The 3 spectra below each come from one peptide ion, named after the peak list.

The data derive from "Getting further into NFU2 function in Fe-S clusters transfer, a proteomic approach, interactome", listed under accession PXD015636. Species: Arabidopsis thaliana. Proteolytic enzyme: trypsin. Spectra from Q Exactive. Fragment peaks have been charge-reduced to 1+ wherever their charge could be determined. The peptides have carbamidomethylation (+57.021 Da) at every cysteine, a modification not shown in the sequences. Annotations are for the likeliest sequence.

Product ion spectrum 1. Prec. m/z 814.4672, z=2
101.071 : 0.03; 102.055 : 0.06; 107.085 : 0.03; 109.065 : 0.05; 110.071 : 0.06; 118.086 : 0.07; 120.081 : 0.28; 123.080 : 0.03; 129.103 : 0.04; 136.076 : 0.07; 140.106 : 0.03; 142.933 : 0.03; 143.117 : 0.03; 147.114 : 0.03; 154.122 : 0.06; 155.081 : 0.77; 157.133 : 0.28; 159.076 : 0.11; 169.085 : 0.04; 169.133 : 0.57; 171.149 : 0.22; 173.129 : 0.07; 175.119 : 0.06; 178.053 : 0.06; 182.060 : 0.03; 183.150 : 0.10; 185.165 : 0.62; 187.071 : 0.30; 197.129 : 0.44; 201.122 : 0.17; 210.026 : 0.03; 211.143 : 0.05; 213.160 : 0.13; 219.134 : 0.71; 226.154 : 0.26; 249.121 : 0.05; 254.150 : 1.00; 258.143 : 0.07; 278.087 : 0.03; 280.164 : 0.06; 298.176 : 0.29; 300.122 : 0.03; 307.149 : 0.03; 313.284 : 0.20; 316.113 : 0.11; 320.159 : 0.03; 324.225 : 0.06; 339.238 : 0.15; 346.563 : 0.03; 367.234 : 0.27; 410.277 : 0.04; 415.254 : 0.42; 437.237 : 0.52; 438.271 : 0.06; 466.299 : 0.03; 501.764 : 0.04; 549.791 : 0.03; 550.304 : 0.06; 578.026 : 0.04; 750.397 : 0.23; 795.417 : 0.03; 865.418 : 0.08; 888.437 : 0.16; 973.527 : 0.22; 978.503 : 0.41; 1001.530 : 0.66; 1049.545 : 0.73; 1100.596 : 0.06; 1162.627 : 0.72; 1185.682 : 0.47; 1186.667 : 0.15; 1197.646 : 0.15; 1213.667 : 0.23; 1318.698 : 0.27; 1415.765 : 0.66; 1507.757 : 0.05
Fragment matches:
* 118.086 = y1
* 219.134 = y2
* 415.254 = y4
* 750.397 = y7
* 865.418 = y8
* 978.503 = y9
* 1049.545 = y10
* 1162.627 = y11
* 1318.698 = y13
* 1415.765 = y14
* 213.160 = b2
* 367.234 = b4
* 466.299 = b5
* 1100.596 = b11
* 1213.667 = b12
* 201.122 = y2-H2O
* 185.165 = a2
* 339.238 = a4
* 1185.682 = a12
* 254.150 = internal PGV
* 280.164 = internal PVT-H2O
* 298.176 = internal PVT
* 438.271 = internal PGVIA
Best hit: VLPGVIALDEAIPVTV and a sodium ion in place of a proton (+21.982 Da), position not fixed by the fragments - 90%
Protein: Phosphoglycerate kinase 1, chloroplastic (PGK1, Q9LD57)

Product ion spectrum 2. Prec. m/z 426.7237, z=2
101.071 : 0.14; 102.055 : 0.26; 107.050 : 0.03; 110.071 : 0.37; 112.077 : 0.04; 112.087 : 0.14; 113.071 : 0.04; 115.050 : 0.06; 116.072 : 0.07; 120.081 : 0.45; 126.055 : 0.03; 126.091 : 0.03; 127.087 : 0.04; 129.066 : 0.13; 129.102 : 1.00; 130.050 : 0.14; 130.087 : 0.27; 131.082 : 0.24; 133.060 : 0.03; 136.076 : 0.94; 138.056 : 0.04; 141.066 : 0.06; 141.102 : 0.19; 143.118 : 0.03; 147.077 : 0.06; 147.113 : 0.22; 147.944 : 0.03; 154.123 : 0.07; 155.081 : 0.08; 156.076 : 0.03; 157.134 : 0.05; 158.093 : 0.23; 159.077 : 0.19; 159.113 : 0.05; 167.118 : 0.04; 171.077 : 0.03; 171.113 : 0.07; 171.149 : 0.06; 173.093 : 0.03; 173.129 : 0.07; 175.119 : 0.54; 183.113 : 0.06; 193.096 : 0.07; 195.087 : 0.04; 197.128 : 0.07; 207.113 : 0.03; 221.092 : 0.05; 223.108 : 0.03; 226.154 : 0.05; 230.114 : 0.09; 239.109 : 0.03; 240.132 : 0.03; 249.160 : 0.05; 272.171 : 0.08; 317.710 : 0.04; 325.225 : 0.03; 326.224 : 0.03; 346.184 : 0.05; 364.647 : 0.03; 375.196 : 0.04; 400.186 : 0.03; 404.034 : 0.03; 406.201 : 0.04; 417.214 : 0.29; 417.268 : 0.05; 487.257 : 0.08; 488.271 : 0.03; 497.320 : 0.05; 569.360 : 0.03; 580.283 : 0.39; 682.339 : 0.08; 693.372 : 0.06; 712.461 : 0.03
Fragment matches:
* 175.119 = y1
* 346.184 = y3
* 580.283 = y5
* 693.372 = y6
* 159.077 = b2
* 158.093 = y1-NH3
* 141.066 = b2-H2O
* 131.082 = a2
* 112.087 = Imm-R-NH3
* 136.076 = Imm-Y
Best hit: SALYANGR as its M+1 isotope - 95%
Chemical formula: C36H58N12O12; Matched intensity: 33%; Bond coverage: 4 of 7; Order taken from the database: S1-A2, Y4-A5, N6-G7

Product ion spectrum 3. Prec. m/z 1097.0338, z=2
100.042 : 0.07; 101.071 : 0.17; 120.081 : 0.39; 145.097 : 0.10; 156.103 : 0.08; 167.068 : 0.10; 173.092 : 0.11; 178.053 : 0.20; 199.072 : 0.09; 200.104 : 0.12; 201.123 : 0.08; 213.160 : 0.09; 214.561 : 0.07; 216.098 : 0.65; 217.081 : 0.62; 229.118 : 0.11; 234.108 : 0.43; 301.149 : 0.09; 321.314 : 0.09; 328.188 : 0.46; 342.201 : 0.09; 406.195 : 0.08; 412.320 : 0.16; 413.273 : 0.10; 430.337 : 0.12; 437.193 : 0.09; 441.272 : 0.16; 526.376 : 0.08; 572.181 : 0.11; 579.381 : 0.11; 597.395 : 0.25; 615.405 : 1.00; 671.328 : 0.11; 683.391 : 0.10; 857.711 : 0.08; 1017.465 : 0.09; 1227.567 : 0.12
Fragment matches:
* 234.108 = y2
* 406.195 = y4
* 213.160 = b2
* 328.188 = b3
* 441.272 = b4
* 216.098 = y2-H2O
* 217.081 = y2-NH3
* 1227.567 = b11-H2O
* 342.201 = internal LDL
* 101.071 = Imm-Q
Best hit: VLDLLEDACESLLDSITAQS as its M+1 isotope - 90%
Chemical formula: C92H154N22O37S; Matched intensity: 41%; Bond coverage: 5 of 19; Order taken from the database: V1-L2, L5-I16, T17-A18, Q19-S20